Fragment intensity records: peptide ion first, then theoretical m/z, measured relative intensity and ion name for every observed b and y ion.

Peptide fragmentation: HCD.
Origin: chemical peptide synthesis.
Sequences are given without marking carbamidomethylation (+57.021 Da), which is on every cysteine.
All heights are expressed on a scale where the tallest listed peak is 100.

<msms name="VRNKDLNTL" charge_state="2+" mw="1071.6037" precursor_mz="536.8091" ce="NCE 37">
<mass_to_charge>132.1019 233.1496 256.1768 307.1745 363.7165 370.2197 420.7379 471.2618 498.3147 613.3416 726.4257 840.4686 941.5163</mass_to_charge>
<int>15 32 11 13 17 9 13 10 16 100 35 44 2</int>
<annotation>"y1" "y2" "b2" "b5^2" "b6^2" "b3" "b7^2" "b8^2" "b4" "b5" "b6" "b7" "b8"</annotation>
</msms>

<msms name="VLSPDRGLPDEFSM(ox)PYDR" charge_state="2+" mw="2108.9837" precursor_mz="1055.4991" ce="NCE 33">
<mass_to_charge>175.1190 213.1598 300.1918 550.2620 668.3726 725.3940 799.8670 838.4781 1005.9649 1050.5579 1060.4404 1179.6005 1272.5201 1326.6688 1413.7009 1442.6256 1560.7363 1935.8793</mass_to_charge>
<int>74 9 5 27 13 6 26 16 5 100 16 21 15 10 11 5 9 6</int>
<annotation>"y1" "b2" "b3" "y4" "b6" "b7" "y13^2" "b8" "y17^2" "b10" "y8" "b11" "y10" "b12" "b13" "y12" "b14" "b17"</annotation>
</msms>

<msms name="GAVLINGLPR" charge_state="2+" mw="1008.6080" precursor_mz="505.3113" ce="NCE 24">
<mass_to_charge>129.0659 175.1190 228.1343 272.1717 335.2057 341.2183 385.2558 391.7478 441.2820 442.2773 454.3024 556.3202 568.3453 625.3668 669.4042 738.4509 782.4883 881.5567</mass_to_charge>
<int>3 2 83 33 5 56 5 15 16 29 15 100 2 2 89 2 47 4</int>
<annotation>"b2" "y1" "b3" "y2" "y6^2" "b4" "y3" "y7^2" "y8^2" "y4" "b5" "y5" "b6" "b7" "y6" "b8" "y7" "y8"</annotation>
</msms>

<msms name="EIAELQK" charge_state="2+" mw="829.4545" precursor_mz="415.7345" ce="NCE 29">
<mass_to_charge>147.1128 243.1339 259.1526 275.1714 294.6712 314.1711 351.2133 388.2554 443.2137 517.2980 588.3351 701.4192</mass_to_charge>
<int>24 9 2 24 15 13 2 64 1 36 100 2</int>
<annotation>"y1" "b2" "y4^2" "y2" "y5^2" "b3" "y6^2" "y3" "b4" "y4" "y5" "y6"</annotation>
</msms>

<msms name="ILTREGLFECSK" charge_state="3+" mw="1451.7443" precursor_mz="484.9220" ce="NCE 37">
<mass_to_charge>147.1128 227.1754 234.1448 335.6469 394.1755 484.3242 523.2181 563.2715 613.7953 670.3373 783.4723 840.3920 969.4346 1125.5358</mass_to_charge>
<int>54 12 75 2 74 6 29 5 100 64 10 8 10 2</int>
<annotation>"y1" "b2" "y2" "y5^2" "y3" "b4" "y4" "y9^2" "y10^2" "y11^2" "b7" "y7" "y8" "y9"</annotation>
</msms>

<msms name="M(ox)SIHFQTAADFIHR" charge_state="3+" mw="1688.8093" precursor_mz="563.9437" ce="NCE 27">
<mass_to_charge>156.5926 175.1190 213.1346 235.0747 286.6688 312.1779 344.1823 348.1588 379.7008 380.6760 415.2194 425.2619 431.1998 465.7432 466.7184 485.2177 502.2369 559.7504 572.3303 603.3067 632.2861 633.2846 671.8362 687.3573 728.3782 758.3944 760.3447 771.8942 829.4315 861.3923 930.4792 932.4294 1003.4666 1058.5377 1118.4935 1205.6062 1265.5619 1378.6460</mass_to_charge>
<int>2 16 5 7 18 32 18 5 25 16 14 38 37 7 20 10 5 11 48 5 7 2 27 77 12 100 19 16 30 19 20 14 6 5 16 2 4 2</int>
<annotation>"y2^2" "y1" "y3^2" "b2" "y4^2" "y2" "y5^2" "b3" "y6^2" "b6^2" "y7^2" "y3" "b7^2" "y8^2" "b8^2" "b4" "b9^2" "b10^2" "y4" "y10^2" "b5" "b11^2" "y11^2" "y5" "y12^2" "y6" "b6" "y13^2" "y7" "b7" "y8" "b8" "b9" "y9" "b10" "y10" "b11" "b12"</annotation>
</msms>

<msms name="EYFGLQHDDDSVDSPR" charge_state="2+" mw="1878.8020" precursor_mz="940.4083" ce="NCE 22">
<mass_to_charge>272.1717 293.1132 359.2037 474.2307 497.2031 610.2871 635.7684 660.3311 692.3104 720.8211 738.3457 775.3581 794.3553 875.4046 875.8870 890.3850 990.4316 1005.4120 1105.4585 1142.4708 1220.4855 1270.5294 1521.6128</mass_to_charge>
<int>14 7 100 14 7 21 7 50 14 57 21 21 100 21 29 14 14 36 7 57 29 29 57</int>
<annotation>"y2" "b2" "y3" "y4" "b4" "b5" "y11^2" "y6" "y12^2" "y13^2" "b6" "y7" "y14^2" "b7" "y15^2" "y8" "b8" "y9" "b9" "y10" "b10" "y11" "b13"</annotation>
</msms>

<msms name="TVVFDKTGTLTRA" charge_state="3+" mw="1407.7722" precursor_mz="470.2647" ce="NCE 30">
<mass_to_charge>201.1234 246.1561 300.1918 347.2037 424.2534 460.2878 481.7669 555.3011 561.3355 604.8353 618.3569 654.3695 719.4046 847.4996 962.5266 1109.5950</mass_to_charge>
<int>49 2 3 5 21 6 22 56 5 100 33 4 51 8 18 1</int>
<annotation>"b2" "y2" "b3" "y3" "y8^2" "y4" "y9^2" "y10^2" "y5" "y11^2" "y6" "y12^2" "y7" "y8" "y9" "y10"</annotation>
</msms>

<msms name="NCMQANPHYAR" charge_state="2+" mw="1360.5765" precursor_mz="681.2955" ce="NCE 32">
<mass_to_charge>175.1190 246.1561 275.0808 406.1213 409.2194 534.1799 544.2587 546.2783 605.2170 643.3311 757.3740 828.4111 956.4697 1087.5101</mass_to_charge>
<int>18 21 73 24 27 10 5 10 14 100 49 69 64 62</int>
<annotation>"y1" "y2" "b2" "b3" "y3" "b4" "y9^2" "y4" "b5" "y5" "y6" "y7" "y8" "y9"</annotation>
</msms>